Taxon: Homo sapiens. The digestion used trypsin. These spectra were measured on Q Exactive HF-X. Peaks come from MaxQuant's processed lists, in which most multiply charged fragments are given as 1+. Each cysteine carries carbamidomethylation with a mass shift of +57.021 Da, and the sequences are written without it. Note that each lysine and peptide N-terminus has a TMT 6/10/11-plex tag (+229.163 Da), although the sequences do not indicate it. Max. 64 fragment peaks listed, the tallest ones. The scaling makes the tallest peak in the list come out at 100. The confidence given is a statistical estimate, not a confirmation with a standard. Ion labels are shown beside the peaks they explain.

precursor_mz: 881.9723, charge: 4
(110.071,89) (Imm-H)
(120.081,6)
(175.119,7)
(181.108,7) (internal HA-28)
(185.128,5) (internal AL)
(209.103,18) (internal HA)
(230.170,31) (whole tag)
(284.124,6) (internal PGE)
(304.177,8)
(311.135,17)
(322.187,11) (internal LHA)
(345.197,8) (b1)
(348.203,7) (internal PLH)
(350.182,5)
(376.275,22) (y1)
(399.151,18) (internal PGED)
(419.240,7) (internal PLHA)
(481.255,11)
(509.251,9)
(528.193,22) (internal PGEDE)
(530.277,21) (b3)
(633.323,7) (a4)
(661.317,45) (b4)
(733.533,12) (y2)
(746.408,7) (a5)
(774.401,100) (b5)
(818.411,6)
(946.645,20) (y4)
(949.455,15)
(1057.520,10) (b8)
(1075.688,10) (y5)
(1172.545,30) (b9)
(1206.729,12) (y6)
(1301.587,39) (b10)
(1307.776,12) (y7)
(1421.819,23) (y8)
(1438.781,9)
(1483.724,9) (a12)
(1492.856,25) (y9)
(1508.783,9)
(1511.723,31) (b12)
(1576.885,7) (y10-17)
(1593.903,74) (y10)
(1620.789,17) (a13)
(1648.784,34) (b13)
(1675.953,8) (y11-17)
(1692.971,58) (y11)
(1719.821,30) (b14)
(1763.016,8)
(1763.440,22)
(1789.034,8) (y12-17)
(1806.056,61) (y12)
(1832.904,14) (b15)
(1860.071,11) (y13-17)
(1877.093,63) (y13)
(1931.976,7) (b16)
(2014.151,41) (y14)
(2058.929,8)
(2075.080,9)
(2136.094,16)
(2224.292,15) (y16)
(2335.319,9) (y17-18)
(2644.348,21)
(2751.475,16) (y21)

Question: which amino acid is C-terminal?
That is lysine (K).

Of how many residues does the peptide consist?
26 residues in total.

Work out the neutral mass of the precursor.
Neutral mass: 3523.860 Da; formula: (m/z − 1.00728) × 4.

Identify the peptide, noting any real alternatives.
DGQMLPGEDEPLHALVTANTMENVKK
Estimated probability: 99%
Alternatives: nothing close